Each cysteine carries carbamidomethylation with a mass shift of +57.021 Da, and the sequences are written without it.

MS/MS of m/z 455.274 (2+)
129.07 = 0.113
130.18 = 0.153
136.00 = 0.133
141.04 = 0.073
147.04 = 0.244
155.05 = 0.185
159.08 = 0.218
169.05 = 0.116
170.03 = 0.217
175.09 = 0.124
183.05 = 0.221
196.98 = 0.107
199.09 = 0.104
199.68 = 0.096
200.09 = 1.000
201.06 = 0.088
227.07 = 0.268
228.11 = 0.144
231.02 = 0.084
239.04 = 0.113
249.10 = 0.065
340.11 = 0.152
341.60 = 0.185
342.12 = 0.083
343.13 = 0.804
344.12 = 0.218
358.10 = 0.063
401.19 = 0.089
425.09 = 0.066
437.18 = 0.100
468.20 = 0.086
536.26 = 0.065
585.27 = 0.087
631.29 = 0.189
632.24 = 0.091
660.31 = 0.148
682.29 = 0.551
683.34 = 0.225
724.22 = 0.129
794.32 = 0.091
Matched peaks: 147.04 [y1 +K], 343.13 [y3 +PV], 585.27 [y5 +EL], 682.29 [y6 +P], 341.60 [y6(2+)], 129.07 [y1-H2O], 437.18 [b4-NH3], 200.09 [a2], 683.34 [y6 isotope]
Leading candidate: NLPELPVK, probability 99%
Modified residues: none
Calculated mass: 908.5331 Da
Share of listed intensity explained: 45%
Bond coverage: 4 of 7
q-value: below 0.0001
Taxon: Trichodesmium erythraeum
Neutral mass: 908.533 Da

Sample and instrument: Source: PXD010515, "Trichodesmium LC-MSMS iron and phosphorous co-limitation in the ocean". Species of origin: Trichodesmium erythraeum IMS101. Sample conditions: strain: IMS101. enzyme=trypsin. Mass spectrometer: Orbitrap Fusion. Fragments were measured at unit resolution, so match them within 0.5 m/z.